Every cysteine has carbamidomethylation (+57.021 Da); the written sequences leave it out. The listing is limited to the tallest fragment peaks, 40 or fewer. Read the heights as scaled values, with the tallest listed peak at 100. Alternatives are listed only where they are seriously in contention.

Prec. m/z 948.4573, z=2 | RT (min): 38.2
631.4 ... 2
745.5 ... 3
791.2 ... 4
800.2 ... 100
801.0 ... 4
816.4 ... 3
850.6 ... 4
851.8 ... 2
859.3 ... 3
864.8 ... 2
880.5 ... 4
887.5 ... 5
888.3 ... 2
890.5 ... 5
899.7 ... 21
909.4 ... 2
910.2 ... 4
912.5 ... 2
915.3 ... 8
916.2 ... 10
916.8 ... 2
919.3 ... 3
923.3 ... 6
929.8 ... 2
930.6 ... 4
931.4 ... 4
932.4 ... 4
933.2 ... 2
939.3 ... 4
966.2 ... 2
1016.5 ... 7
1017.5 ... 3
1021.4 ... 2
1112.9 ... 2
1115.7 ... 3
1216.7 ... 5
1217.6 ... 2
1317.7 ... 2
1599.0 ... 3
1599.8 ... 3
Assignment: PAEPPSTTVEAANGAEQAR
Estimated confidence: 99%
Modifications: none; Chemical formula: C78H126N24O31; Precursor error: -1.1 ppm; Intensity explained: 56%; Bond coverage: 9 of 18; Protein: Smoothelin (Smtn, Q921U8); Taxon: Mus musculus; Termini: one end was not made by the enzyme; Residues whose order the peaks leave open: P1-E3, P4-S6, G14-R19
Assigned peaks:
631.4 ... 2 y6
745.5 ... 3 y7
791.2 ... 4 none
800.2 ... 100 y16(2+)
801.0 ... 4 none
816.4 ... 3 y8
850.6 ... 4 none
851.8 ... 2 none
859.3 ... 3 none
864.8 ... 2 none
880.5 ... 4 b9
887.5 ... 5 y9
888.3 ... 2 none
890.5 ... 5 none
899.7 ... 21 none
909.4 ... 2 none
910.2 ... 4 none
912.5 ... 2 none
915.3 ... 8 none
916.2 ... 10 none
916.8 ... 2 none
919.3 ... 3 none
923.3 ... 6 none
929.8 ... 2 none
930.6 ... 4 none
931.4 ... 4 none
932.4 ... 4 none
933.2 ... 2 none
939.3 ... 4 none
966.2 ... 2 none
1016.5 ... 7 y10
1017.5 ... 3 y10 M+1
1021.4 ... 2 none
1112.9 ... 2 none
1115.7 ... 3 y11
1216.7 ... 5 y12
1217.6 ... 2 y12 M+1
1317.7 ... 2 y13
1599.0 ... 3 y16
1599.8 ... 3 y16 M+1

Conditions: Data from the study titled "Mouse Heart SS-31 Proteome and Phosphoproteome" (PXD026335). This one is from Mus musculus. The study asks how aging changes the heart proteome and phosphoproteome in mice, and whether the mitochondria-targeted peptide elamipretide (SS-31) reverses these changes. Hearts from young mice, old mice, and old mice treated with elamipretide for 8 weeks were analysed by label-free shotgun proteomics. The peptides come from proteins digested with trypsin. Fragmentation technique: CID. Fragment tolerance: 0.5 m/z.